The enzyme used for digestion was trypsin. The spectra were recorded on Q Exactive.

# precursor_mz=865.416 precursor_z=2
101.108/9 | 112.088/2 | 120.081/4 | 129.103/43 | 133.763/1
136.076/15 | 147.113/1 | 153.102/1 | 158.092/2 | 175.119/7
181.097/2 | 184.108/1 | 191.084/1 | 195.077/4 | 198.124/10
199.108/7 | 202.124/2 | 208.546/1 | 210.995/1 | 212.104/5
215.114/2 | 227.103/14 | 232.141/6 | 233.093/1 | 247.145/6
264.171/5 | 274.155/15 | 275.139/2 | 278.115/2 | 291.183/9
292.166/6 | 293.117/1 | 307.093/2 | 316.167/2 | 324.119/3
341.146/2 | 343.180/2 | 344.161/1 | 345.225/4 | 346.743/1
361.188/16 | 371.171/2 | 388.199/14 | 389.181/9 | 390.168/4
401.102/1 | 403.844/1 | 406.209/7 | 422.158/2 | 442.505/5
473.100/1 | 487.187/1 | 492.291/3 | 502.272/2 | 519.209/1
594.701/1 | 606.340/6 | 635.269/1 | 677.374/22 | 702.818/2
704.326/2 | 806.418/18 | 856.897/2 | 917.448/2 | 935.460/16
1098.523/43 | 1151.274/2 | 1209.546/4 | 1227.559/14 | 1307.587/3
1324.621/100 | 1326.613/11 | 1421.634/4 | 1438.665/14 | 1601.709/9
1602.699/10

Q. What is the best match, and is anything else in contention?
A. KYNPEYEEANFLGR (confidence 99%)

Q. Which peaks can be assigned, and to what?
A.
m/z 175.12: y1 +R
m/z 232.14: y2 +G
m/z 345.23: y3 +L
m/z 492.29: y4 +F
m/z 606.34: y5 +N
m/z 677.37: y6 +A
m/z 806.42: y7 +E
m/z 935.46: y8 +E
m/z 1098.52: y9 +Y
m/z 1227.56: y10 +E
m/z 1324.62: y11 +P
m/z 1438.67: y12 +N
m/z 292.17: b2 +KY
m/z 406.21: b3 +N
m/z 158.09: y1-NH3
m/z 215.11: y2-NH3
m/z 917.45: y8-H2O
m/z 1209.55: y10-H2O
m/z 1307.59: y11-NH3
m/z 1421.63: y12-NH3
m/z 274.16: b2-H2O
m/z 275.14: b2-NH3
m/z 388.20: b3-H2O
m/z 389.18: b3-NH3
m/z 101.11: a1
m/z 264.17: a2
m/z 856.90: precursor-NH3++
m/z 184.11: internal NP-CO
m/z 199.11: internal PE-CO
m/z 212.10: internal NP
m/z 227.10: internal PE
m/z 278.12: internal YN
m/z 341.15: internal NPE
m/z 390.17: internal PEY
m/z 422.16: internal EYE
m/z 519.21: internal PEYE
m/z 112.09: imm. R-NH3
m/z 120.08: imm. F
m/z 136.08: imm. Y

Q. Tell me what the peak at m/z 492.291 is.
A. Assignment for m/z 492.291: y4, i.e. the last 4 residues (FLGR), charge 1+.

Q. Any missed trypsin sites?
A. 1 found, after K1.

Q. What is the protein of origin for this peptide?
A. Putative peptidase (ygeY, A0A0B7GUD4, Treponema phagedenis), residues 245 to 258.

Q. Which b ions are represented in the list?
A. b2 and b3.